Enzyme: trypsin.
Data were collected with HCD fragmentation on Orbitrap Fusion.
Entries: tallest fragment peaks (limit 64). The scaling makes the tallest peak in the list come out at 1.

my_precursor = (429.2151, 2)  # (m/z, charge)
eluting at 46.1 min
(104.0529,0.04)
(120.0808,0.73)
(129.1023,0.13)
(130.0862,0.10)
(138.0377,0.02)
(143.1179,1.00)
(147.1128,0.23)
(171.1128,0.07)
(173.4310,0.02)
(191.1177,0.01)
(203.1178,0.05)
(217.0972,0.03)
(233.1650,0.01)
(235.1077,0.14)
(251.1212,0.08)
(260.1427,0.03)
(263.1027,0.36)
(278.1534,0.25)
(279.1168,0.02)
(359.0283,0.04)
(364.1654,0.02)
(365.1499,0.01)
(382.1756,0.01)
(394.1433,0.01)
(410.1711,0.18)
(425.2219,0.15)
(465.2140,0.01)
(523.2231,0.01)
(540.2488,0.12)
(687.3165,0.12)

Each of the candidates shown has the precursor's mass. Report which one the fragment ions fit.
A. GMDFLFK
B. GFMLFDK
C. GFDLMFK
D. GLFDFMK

Pick D, GLFDFMK. Matched b and y ions: 1 for A, 1 for B, 2 for C and 6 for D.

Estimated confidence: 99%
Peaks accounted for:
147.1128  y1
278.1534  y2
425.2219  y3
540.2488  y4
687.3165  y5
171.1128  b2
129.1023  y1-H2O
130.0862  y1-NH3
260.1427  y2-H2O
523.2231  y4-NH3
143.1179  a2
235.1077  int(FD-CO)
251.1212  int(FM-CO)
263.1027  int(FD)
279.1168  int(FM)
394.1433  int(DFM)
410.1711  int(FDF)
104.0529  imm M
120.0808  imm F